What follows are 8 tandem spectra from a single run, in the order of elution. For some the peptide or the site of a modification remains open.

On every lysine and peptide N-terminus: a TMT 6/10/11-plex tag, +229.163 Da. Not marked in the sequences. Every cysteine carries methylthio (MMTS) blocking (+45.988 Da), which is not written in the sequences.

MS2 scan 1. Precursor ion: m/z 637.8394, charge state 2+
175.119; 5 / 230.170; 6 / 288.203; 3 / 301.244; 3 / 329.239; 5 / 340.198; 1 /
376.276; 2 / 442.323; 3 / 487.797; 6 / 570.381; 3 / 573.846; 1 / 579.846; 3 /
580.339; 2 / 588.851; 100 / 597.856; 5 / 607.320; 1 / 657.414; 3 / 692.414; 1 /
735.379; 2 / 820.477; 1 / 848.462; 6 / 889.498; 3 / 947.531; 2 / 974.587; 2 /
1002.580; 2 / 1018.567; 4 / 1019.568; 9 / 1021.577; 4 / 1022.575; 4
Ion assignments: y1+ at 175.119 | y2+ at 288.203 | b1+ at 329.239 | b2+ at 442.323 | b3+ at 570.381 | b4+ at 657.414 | b5+ at 820.477 | y5-H3PO4+ at 607.320 | y6-H3PO4+ at 735.379 | y7-H3PO4+ at 848.462 | b6-H3PO4+ at 889.498 | b7-H3PO4+ at 1002.580 | a1+ at 301.244 | precursor-H3PO4++ at 588.851 | intact tag at 230.170
Candidate: VIQSYS[+79.9663]IR (near certain, 99%)
Error: +0.6 ppm
Bonds covered: 7 of 7

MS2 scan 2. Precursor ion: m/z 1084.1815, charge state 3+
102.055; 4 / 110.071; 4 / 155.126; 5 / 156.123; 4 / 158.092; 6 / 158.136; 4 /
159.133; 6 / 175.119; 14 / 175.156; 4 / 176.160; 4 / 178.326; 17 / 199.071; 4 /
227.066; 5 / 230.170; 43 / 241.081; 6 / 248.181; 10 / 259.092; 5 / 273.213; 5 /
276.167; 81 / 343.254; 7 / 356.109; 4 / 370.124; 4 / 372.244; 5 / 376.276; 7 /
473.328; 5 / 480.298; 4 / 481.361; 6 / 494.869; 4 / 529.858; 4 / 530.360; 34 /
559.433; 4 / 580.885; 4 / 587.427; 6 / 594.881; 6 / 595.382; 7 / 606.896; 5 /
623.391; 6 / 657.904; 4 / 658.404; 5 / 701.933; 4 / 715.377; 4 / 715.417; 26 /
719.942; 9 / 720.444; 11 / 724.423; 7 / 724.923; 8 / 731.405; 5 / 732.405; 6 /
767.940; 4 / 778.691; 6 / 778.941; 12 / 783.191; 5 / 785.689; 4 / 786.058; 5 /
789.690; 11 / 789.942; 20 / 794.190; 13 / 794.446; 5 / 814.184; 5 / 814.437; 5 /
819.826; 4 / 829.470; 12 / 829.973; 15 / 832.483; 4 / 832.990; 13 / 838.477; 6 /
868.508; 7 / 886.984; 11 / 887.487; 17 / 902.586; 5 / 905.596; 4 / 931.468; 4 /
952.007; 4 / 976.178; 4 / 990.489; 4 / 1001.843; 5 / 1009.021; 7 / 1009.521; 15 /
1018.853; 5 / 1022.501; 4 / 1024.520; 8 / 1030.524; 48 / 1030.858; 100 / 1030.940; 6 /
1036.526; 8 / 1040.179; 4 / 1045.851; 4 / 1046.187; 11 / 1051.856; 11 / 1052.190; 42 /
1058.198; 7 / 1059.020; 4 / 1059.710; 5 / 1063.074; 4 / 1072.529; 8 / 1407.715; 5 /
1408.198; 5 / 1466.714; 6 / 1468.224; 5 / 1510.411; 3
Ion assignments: y1+ at 175.119 | y2+ at 276.167 | y6+ at 731.405 | b1+ at 587.427 | b3+ at 1059.710 | b3++ at 530.360 | b4++ at 594.881 | b5++ at 623.391 | y1-NH3+ at 158.092 | y9-CH4SO+ at 1072.529 | b6-H3PO4++ at 657.904 | b7-H3PO4++ at 715.417 | b9-H3PO4++ at 829.470 | b10-H3PO4++ at 886.984 | b12-H3PO4++ at 1009.021 | a1+ at 559.433 | Imm-E at 102.055 | intact tag at 230.170 | b4++ isotope at 595.382 | b6-H3PO4++ isotope at 658.404 | b9-H3PO4++ isotope at 829.973 | b10-H3PO4++ isotope at 887.487 | b12-H3PO4++ isotope at 1009.521
Candidate: KKDEGS[+79.9663]DIDDEDM[+15.9949]EELLNDTR (near certain, 99%)
Error: +0.7 ppm
Bonds covered: 7 of 20

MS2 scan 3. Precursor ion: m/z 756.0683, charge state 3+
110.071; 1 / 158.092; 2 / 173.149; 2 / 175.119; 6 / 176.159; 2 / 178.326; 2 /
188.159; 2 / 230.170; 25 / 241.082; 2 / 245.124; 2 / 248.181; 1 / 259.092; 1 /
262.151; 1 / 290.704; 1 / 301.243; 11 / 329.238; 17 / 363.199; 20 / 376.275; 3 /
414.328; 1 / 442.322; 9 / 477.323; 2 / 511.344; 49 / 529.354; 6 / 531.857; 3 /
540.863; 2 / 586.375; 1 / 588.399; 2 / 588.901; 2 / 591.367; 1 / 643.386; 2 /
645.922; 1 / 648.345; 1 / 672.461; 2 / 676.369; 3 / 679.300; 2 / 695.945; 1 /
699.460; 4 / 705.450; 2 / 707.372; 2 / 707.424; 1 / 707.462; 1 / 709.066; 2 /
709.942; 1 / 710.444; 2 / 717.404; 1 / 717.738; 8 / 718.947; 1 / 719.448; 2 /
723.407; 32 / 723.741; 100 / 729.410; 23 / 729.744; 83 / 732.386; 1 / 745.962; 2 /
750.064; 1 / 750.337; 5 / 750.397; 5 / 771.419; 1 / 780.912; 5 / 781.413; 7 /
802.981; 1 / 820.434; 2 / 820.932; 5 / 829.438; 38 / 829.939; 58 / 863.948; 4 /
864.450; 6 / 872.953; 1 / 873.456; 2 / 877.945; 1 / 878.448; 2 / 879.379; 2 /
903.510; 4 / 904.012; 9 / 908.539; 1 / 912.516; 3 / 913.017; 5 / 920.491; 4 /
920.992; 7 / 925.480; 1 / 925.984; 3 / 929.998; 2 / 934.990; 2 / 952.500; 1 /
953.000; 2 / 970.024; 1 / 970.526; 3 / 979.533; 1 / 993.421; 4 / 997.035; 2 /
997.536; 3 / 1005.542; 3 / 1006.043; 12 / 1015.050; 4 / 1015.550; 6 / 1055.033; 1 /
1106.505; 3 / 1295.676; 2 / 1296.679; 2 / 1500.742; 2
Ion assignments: y1+ at 175.119 | y2+ at 262.151 | y3+ at 363.199 | y6+ at 679.300 | y7+ at 750.337 | y8+ at 879.379 | y9+ at 993.421 | y10+ at 1106.505 | y11++ at 732.386 | y12++ at 780.912 | y13++ at 829.438 | b1+ at 329.238 | b2+ at 442.322 | b13++ at 952.500 | y1-NH3+ at 158.092 | y2-NH3+ at 245.124 | y13-H2O++ at 820.434 | y13-NH3++ at 820.932 | y14-H3PO4++ at 863.948 | y15-H3PO4++ at 920.491 | b3-H3PO4+ at 511.344 | b5-H3PO4+ at 705.450 | b6-H3PO4++ at 531.857 | b7-H3PO4++ at 588.399 | b9-H3PO4++ at 709.942 | b13-H3PO4++ at 903.510 | a1+ at 301.243 | a2+ at 414.328 | precursor-H3PO4+++ at 723.407 | precursor-H2O+++ at 750.064 | precursor-NH3+++ at 750.397 | int PPKLNE at 908.539 | intact tag at 230.170 | b7-H3PO4++ isotope at 588.901 | b9-H3PO4++ isotope at 710.444 | y12++ isotope at 781.413 | y13++ isotope at 829.939 | y14-H3PO4++ isotope at 864.450 | b13-H3PO4++ isotope at 904.012 | y15-H3PO4++ isotope at 920.992 | b13++ isotope at 953.000
Candidate: VLS[+79.9663]PPKLNEANSDTSR (near certain, 99%)
Error: +2.6 ppm
Bonds covered: 13 of 15

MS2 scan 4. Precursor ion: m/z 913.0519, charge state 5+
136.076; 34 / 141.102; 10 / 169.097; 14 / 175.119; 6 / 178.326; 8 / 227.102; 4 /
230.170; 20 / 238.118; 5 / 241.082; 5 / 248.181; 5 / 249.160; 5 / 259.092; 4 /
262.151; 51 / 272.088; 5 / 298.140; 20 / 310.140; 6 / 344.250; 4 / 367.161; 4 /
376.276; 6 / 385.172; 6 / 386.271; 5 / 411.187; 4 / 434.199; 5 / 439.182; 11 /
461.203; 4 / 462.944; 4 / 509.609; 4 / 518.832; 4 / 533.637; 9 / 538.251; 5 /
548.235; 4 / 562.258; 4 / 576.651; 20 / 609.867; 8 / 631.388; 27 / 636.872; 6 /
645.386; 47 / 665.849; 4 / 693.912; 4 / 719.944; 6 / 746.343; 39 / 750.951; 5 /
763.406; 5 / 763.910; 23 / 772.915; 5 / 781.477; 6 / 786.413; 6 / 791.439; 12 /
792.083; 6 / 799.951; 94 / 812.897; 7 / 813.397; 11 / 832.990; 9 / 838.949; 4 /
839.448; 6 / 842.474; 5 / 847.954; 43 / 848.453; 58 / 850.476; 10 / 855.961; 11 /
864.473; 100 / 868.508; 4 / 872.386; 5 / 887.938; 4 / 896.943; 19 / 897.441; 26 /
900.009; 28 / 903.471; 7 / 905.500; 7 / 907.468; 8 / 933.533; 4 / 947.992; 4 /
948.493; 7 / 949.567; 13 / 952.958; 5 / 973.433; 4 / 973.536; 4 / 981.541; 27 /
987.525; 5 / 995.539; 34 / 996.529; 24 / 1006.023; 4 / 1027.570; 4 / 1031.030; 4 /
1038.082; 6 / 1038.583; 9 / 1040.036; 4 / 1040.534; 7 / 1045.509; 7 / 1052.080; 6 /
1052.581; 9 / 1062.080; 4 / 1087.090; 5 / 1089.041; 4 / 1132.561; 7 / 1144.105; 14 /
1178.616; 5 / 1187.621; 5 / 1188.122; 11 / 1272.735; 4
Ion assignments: y1+ at 175.119 | y2+ at 262.151 | y4+ at 434.199 | y5+ at 562.258 | y7+ at 746.343 | y13++ at 812.897 | y15++ at 896.943 | y18++ at 1045.509 | b1+ at 386.271 | b10++ at 609.867 | b11++ at 645.386 | b12++ at 693.912 | b12+++ at 462.944 | b14++ at 799.951 | b14+++ at 533.637 | b15++ at 864.473 | b15+++ at 576.651 | b17++ at 995.539 | b18++ at 1052.080 | y9-H3PO4+ at 872.386 | y10-H3PO4+ at 973.433 | y11-H3PO4++ at 665.849 | y13-H3PO4++ at 763.910 | y15-H3PO4++ at 847.954 | y15-H2O++ at 887.938 | y16-NH3++ at 952.958 | y17-H3PO4++ at 947.992 | y18-H3PO4++ at 996.529 | y19-H3PO4++ at 1040.036 | b11-NH3+ at 1272.735 | b11-NH3++ at 636.872 | b14-NH3++ at 791.439 | b15-NH3++ at 855.961 | b16-NH3++ at 905.500 | b20-H3PO4++ at 1144.105 | b21-H3PO4++ at 1187.621 | int PA-CO at 141.102 | int PA at 169.097 | int EP at 227.102 | int PAE at 298.140 | int PPD at 310.140 | int SPAE at 385.172 | int PPDE at 439.182 | int PPDEV at 538.251 | Imm-Y at 136.076 | intact tag at 230.170 | y13++ isotope at 813.397 | y15-H3PO4++ isotope at 848.453 | y15++ isotope at 897.441 | y17-H3PO4++ isotope at 948.493 | y19-H3PO4++ isotope at 1040.534 | b18++ isotope at 1052.581 | b21-H3PO4++ isotope at 1188.122
Candidate: RGPARPSLPGAPPDEVYLS[+79.9663]DSPAEPAPVKTGS[+79.9663]PSQGDSR (likely, 80%) / RGPARPSLPGAPPDEVYLSDS[+79.9663]PAEPAPVKTGS[+79.9663]PSQGDSR (long shot, 15%)

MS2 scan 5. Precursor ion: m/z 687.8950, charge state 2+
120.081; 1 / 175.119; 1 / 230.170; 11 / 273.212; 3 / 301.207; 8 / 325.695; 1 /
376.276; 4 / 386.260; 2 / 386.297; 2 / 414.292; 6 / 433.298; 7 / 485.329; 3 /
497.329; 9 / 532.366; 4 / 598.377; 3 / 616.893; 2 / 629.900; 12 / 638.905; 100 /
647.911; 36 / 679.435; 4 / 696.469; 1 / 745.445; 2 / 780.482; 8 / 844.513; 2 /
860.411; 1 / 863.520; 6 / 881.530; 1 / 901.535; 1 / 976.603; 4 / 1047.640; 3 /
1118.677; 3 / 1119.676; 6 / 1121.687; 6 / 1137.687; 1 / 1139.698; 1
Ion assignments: y1+ at 376.276 | y2+ at 433.298 | y3+ at 532.366 | y4+ at 679.435 | y5+ at 780.482 | b1+ at 301.207 | b2+ at 414.292 | y6-H3PO4+ at 863.520 | y7-H3PO4+ at 976.603 | b3-H3PO4+ at 497.329 | b4-H3PO4+ at 598.377 | b5-H3PO4+ at 745.445 | b6-H3PO4+ at 844.513 | b7-H3PO4+ at 901.535 | a1+ at 273.212 | a2+ at 386.297 | precursor-H3PO4++ at 638.905 | Imm-F at 120.081 | intact tag at 230.170
Candidate: ALT[+79.9663]TFVGK (near certain, 98%)
Error: +2.1 ppm
Bonds covered: 7 of 7

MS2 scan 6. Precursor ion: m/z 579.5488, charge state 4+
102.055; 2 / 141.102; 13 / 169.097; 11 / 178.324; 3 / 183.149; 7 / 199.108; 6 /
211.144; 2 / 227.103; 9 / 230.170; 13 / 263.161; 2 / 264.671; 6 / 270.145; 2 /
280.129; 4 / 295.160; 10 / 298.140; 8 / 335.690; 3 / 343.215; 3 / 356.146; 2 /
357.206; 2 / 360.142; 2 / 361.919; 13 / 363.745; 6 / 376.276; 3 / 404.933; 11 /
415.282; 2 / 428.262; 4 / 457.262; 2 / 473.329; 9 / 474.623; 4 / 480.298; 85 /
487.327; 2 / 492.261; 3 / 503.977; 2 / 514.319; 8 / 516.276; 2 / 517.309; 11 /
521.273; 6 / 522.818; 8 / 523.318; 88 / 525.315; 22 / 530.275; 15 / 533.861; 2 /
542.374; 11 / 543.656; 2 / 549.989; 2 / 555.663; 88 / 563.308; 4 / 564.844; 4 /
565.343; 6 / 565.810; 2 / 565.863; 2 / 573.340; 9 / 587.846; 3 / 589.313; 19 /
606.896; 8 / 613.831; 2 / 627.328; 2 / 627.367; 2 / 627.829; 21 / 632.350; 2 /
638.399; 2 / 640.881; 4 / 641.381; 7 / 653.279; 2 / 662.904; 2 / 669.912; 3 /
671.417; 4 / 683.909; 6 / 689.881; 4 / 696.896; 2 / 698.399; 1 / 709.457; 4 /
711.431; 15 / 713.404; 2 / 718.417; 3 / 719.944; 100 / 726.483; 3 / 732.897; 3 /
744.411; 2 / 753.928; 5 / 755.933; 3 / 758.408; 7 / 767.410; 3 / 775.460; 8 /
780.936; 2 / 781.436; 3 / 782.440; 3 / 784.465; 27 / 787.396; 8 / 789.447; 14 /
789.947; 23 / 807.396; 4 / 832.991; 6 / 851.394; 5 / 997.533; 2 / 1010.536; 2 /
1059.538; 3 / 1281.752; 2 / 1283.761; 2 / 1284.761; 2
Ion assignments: y4+ at 492.261 | y5+ at 589.313 | y5++ at 295.160 | y7+ at 851.394 | b6++ at 563.308 | b7++ at 627.829 | b9++ at 732.897 | b10++ at 807.396 | y4-CH4SO+ at 428.262 | y5-CH4SO+ at 525.315 | y5-CH4SO++ at 263.161 | y6-CH4SO+ at 638.399 | y7-CH4SO+ at 787.396 | y9-CH4SO+ at 997.533 | b3-H3PO4+ at 457.262 | b6-H3PO4++ at 514.319 | b8-H3PO4++ at 627.367 | b9-H3PO4++ at 683.909 | b10-H3PO4++ at 758.408 | Imm-E at 102.055 | intact tag at 230.170
Candidate: SAS[+79.9663]VNKEPICLPGIM[+15.9949]R (toss-up, 50%) / S[+79.9663]ASVNKEPICLPGIM[+15.9949]R (long shot, 35%)

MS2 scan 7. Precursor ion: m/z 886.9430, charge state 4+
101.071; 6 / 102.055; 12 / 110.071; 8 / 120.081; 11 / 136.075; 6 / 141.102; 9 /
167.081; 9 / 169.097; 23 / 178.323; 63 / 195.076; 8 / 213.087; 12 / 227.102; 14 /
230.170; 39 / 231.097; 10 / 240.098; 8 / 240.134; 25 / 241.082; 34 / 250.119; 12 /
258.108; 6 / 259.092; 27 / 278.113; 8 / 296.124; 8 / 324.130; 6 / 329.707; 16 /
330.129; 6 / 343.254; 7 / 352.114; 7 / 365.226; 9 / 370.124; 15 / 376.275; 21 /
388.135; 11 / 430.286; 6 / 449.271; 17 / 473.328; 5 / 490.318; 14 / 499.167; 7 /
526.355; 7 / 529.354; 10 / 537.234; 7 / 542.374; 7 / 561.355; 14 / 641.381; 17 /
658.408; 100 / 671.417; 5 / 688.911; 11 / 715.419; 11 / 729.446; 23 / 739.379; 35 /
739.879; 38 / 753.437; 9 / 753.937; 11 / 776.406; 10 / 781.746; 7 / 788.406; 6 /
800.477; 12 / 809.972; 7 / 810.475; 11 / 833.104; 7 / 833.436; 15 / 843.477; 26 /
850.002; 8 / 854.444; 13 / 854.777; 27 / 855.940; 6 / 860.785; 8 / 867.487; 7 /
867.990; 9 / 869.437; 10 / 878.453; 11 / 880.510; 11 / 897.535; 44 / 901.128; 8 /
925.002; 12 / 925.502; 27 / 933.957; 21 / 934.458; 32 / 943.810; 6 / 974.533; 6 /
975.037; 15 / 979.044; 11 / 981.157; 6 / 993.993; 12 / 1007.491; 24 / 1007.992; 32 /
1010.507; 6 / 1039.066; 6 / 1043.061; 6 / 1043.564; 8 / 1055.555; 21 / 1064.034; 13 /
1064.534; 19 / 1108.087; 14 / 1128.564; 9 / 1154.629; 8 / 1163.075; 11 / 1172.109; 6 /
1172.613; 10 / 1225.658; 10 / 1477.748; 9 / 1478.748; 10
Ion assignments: y2+ at 490.318 | y3+ at 561.355 | y4+ at 658.408 | y4++ at 329.707 | y5+ at 729.446 | y5++ at 365.226 | y6+ at 800.477 | y7+ at 897.535 | y7++ at 449.271 | b1+ at 343.254 | b2+ at 430.286 | b3+ at 529.354 | b5+ at 715.419 | b6+ at 843.477 | b8+ at 1055.555 | b9+ at 1154.629 | b10+ at 1225.658 | b12+ at 1477.748 | b12++ at 739.379 | b14++ at 869.437 | b15++ at 933.957 | b16++ at 1007.491 | b17++ at 1064.034 | y4-NH3+ at 641.381 | y7-NH3+ at 880.510 | int PAA at 240.134 | int AHD at 324.130 | int PAK at 526.355 | int PYEF at 537.234 | Imm-Q at 101.071 | Imm-E at 102.055 | Imm-H at 110.071 | Imm-F at 120.081 | Imm-Y at 136.075 | intact tag at 230.170 | b12++ isotope at 739.879 | b15++ isotope at 934.458 | b16++ isotope at 1007.992 | b17++ isotope at 1064.534 | b12+ isotope at 1478.748
Candidate: LSVGEQPDVAHDPYEFLQS[+79.9663]PEPAAPAKN (near certain, 99%)
Error: +2.8 ppm
Bonds covered: 19 of 27

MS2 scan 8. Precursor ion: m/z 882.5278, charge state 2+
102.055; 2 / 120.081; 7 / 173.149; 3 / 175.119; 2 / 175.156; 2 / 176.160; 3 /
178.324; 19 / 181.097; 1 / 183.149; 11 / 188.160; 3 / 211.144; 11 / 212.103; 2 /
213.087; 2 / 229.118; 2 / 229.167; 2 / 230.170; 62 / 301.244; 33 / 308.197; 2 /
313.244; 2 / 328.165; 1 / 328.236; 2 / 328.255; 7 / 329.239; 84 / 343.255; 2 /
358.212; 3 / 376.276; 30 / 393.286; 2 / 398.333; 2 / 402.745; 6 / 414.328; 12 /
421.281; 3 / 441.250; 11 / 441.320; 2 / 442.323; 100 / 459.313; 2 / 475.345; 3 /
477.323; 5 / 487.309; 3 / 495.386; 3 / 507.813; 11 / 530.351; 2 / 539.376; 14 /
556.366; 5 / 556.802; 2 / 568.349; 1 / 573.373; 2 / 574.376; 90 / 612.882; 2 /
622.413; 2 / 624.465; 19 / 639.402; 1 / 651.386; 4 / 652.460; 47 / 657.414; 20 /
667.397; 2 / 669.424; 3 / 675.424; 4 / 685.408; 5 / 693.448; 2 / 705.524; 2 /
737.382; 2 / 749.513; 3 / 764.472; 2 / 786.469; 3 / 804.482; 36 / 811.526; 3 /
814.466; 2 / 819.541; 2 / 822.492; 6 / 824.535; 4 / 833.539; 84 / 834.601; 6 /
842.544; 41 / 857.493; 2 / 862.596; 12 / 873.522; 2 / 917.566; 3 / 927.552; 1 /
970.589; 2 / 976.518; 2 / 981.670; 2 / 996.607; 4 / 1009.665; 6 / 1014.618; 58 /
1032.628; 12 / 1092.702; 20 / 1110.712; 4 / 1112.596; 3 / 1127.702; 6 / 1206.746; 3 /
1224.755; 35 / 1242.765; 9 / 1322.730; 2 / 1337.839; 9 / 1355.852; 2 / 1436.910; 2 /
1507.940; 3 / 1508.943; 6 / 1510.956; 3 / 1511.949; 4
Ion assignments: y1+ at 376.276 | y2+ at 477.323 | y3+ at 574.376 | y7+ at 1112.596 | y7++ at 556.802 | y9+ at 1322.730 | b1+ at 329.239 | b2+ at 442.323 | b3+ at 539.376 | b4+ at 652.460 | b5+ at 749.513 | b6+ at 862.596 | b7+ at 1009.665 | y2-H2O+ at 459.313 | y3-H2O+ at 556.366 | y4-H3PO4+ at 657.414 | y4-H2O+ at 737.382 | y5-H3PO4+ at 804.482 | y5-H3PO4++ at 402.745 | y6-H3PO4+ at 917.566 | y7-H3PO4+ at 1014.618 | y7-H3PO4++ at 507.813 | y8-H3PO4+ at 1127.702 | y9-H3PO4+ at 1224.755 | y9-H3PO4++ at 612.882 | y10-H3PO4+ at 1337.839 | y10-H3PO4++ at 669.424 | b8-H3PO4+ at 1092.702 | a1+ at 301.244 | a2+ at 414.328 | a4+ at 624.465 | a6+ at 834.601 | a7+ at 981.670 | precursor-H3PO4++ at 833.539 | precursor-H2O++ at 873.522 | int LP-CO at 183.149 | int LP at 211.144 | int PLP at 308.197 | int PIF at 358.212 | int LPLP at 421.281 | int PLPIF at 568.349 | Imm-F at 120.081 | intact tag at 230.170
Candidate: VLPLPIFT[+79.9663]PTK (near certain, 99%)
Error: +0.4 ppm
Bonds covered: 10 of 10

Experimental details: Species of origin: Mus musculus. Sample conditions: strain: C57BL/6J; material: quadriceps muscle; extract: TiO2 phosphopeptide enrichment (acetyl-lysine flow-through); sex: male; mixed groups: young, aged, aged + Corylin, pooled reference. Peptides were generated by digestion with trypsin. Mass spectrometer: Orbitrap Fusion Lumos.